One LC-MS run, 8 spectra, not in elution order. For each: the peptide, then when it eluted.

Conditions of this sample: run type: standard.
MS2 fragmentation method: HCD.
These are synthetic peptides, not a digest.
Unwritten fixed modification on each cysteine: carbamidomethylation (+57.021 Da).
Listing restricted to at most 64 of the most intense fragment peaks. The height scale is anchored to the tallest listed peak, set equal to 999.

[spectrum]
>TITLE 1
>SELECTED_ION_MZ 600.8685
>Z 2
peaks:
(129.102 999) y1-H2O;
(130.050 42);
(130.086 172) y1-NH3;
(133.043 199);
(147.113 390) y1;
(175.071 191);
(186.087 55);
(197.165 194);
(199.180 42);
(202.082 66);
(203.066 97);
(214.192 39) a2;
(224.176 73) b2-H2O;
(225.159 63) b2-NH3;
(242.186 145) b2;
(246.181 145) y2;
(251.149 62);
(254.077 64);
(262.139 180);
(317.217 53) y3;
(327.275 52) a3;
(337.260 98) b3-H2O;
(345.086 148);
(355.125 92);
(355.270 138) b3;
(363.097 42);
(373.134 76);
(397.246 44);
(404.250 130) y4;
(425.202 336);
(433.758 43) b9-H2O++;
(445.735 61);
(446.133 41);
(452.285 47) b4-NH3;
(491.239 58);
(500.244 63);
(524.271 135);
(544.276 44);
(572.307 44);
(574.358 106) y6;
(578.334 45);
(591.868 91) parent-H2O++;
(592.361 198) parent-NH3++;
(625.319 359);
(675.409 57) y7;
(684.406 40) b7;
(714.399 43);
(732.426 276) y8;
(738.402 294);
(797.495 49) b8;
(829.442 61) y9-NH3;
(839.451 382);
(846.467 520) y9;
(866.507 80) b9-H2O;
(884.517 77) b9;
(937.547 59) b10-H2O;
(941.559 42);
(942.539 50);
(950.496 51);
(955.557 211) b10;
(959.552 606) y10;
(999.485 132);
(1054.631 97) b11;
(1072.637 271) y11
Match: KLINGTGLSAVK, very strong
Eluted at 27.1 min

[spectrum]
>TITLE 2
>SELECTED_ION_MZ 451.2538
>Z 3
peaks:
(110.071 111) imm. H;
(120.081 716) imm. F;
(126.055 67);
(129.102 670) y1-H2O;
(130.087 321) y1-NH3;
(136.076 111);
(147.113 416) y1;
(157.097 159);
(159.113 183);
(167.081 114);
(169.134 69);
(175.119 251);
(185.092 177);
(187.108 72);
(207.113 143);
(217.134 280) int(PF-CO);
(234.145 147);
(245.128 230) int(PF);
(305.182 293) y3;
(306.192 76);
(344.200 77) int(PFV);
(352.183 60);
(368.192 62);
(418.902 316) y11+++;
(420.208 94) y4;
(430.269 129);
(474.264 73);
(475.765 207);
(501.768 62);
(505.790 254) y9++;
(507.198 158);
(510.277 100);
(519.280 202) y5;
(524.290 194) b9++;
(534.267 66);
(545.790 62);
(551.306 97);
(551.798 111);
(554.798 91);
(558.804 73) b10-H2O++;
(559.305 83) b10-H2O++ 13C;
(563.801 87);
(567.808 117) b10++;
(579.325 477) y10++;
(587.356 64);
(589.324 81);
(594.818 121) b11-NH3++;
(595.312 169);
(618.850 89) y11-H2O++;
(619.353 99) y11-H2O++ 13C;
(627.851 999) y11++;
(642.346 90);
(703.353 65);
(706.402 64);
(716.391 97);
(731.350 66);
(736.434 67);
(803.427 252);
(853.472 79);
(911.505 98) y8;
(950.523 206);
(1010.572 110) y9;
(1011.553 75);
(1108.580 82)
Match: PPFVVRHVDSAK, very strong
Eluted at 20.6 min

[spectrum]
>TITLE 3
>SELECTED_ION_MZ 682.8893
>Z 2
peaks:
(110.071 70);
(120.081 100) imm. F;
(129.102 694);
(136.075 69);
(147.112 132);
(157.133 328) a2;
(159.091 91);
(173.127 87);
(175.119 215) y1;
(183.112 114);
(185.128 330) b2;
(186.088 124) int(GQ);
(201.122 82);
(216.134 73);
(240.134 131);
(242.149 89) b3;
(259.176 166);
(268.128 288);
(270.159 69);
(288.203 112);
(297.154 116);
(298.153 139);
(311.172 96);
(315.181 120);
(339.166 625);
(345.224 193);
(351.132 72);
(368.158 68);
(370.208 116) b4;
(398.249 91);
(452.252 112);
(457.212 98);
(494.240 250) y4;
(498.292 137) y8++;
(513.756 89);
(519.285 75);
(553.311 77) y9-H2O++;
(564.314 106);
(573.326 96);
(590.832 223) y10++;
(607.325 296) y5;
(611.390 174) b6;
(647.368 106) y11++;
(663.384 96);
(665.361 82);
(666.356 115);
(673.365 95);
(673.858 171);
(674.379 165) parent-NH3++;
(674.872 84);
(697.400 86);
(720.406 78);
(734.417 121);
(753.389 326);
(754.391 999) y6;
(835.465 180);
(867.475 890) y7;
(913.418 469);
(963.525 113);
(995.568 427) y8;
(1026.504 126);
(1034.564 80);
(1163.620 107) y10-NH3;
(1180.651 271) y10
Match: ALGQKLFITMSR, very strong
Eluted at 37.9 min

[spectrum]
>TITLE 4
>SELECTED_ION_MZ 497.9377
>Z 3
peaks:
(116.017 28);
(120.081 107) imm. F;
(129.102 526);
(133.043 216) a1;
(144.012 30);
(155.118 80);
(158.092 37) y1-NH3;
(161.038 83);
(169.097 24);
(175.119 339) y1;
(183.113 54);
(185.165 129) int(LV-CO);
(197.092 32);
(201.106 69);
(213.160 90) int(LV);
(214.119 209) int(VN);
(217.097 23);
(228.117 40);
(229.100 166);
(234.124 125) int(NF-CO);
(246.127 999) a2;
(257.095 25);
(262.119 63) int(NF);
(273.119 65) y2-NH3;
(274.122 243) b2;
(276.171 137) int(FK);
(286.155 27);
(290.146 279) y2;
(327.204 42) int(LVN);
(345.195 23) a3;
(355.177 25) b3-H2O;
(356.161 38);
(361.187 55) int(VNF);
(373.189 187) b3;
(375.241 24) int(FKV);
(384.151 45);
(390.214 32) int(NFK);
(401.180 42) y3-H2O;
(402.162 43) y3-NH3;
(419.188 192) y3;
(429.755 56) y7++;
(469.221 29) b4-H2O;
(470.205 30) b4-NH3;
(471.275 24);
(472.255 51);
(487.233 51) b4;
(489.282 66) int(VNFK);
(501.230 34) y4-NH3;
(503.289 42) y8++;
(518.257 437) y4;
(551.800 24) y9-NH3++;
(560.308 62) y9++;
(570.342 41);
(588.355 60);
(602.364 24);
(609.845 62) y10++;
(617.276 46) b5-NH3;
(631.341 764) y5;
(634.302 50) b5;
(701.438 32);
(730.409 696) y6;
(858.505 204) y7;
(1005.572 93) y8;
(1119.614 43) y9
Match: CLVNFKVLVEDR, very strong
Eluted at 42.8 min

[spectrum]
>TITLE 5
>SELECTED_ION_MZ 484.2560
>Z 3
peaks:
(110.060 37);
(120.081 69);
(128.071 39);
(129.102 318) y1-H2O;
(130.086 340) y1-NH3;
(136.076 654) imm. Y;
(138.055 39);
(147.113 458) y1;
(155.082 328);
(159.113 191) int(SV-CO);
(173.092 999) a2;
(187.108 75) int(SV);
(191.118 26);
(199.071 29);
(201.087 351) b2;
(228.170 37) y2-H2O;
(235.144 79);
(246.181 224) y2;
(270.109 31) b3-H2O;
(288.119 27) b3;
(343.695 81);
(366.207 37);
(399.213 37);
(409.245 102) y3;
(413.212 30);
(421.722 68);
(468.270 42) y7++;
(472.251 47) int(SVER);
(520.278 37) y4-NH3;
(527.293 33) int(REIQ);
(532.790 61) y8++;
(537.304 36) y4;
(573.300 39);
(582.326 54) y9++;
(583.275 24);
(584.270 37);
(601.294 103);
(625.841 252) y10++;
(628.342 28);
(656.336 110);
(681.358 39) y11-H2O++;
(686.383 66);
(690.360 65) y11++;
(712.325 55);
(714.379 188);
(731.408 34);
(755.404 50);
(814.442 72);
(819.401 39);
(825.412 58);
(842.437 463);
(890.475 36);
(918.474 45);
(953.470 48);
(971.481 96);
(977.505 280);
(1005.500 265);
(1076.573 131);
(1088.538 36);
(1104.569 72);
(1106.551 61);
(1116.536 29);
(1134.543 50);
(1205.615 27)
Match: AESVEREIQYVK, very strong
Eluted at 27.5 min

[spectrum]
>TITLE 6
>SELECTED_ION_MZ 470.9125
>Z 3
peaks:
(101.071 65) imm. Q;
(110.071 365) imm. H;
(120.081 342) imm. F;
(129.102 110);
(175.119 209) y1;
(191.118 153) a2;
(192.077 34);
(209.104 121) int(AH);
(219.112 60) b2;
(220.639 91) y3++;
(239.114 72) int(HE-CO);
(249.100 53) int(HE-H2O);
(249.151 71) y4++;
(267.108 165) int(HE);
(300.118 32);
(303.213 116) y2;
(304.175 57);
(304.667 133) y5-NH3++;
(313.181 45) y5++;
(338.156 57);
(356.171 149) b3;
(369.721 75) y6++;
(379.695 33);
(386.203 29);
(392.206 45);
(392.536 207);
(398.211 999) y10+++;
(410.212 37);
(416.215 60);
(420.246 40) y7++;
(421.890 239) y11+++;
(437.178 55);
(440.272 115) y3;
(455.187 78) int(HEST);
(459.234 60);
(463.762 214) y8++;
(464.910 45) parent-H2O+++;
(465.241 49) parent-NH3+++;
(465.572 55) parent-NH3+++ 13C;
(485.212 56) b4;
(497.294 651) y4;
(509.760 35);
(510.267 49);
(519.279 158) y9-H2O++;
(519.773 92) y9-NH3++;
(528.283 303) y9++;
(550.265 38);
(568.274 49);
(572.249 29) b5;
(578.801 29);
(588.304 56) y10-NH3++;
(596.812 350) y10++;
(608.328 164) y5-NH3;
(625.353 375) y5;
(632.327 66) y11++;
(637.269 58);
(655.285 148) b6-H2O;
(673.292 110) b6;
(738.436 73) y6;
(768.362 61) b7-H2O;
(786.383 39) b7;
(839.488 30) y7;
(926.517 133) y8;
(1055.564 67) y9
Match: FAHESTLQGHKR, very strong
Eluted at 11.5 min

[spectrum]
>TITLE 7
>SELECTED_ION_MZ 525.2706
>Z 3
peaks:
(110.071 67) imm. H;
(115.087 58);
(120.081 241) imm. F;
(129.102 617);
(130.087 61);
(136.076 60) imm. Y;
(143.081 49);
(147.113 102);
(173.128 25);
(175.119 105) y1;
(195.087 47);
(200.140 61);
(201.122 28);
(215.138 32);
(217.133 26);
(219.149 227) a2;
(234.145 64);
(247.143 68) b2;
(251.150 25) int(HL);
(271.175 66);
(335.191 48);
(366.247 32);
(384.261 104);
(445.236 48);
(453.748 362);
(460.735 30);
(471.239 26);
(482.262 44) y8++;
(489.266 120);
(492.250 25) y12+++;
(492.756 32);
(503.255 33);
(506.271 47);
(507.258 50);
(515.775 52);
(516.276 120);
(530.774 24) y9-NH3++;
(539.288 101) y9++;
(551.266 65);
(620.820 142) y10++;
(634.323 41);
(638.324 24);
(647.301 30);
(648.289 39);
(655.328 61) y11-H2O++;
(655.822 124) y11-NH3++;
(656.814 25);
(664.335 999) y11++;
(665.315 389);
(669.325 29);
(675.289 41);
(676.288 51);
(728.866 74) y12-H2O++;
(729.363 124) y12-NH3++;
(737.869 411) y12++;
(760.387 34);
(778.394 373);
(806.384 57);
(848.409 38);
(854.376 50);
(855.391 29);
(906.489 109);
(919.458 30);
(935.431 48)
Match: VFSYNSHLASHRR, very strong
Eluted at 17.5 min

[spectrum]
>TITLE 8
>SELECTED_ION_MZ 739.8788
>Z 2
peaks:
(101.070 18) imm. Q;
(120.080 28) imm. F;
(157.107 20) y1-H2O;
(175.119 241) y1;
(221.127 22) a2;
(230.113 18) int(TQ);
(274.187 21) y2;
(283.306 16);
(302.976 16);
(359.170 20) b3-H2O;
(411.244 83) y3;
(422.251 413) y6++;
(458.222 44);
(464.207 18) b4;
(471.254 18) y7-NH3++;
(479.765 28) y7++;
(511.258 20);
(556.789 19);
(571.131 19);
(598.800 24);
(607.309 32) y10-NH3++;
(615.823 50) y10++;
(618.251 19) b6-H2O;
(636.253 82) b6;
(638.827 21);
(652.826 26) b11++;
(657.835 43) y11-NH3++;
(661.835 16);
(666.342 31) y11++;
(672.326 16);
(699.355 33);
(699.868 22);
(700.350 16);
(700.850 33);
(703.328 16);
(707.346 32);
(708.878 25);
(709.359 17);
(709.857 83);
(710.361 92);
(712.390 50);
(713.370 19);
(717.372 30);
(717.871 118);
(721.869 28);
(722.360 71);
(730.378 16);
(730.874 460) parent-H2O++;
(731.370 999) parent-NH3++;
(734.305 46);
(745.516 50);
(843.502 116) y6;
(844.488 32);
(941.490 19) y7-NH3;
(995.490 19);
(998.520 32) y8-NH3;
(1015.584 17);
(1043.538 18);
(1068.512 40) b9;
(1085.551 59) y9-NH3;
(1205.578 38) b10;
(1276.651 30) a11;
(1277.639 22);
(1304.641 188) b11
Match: FTQSGDLYRHVR, very strong
Eluted at 21.2 min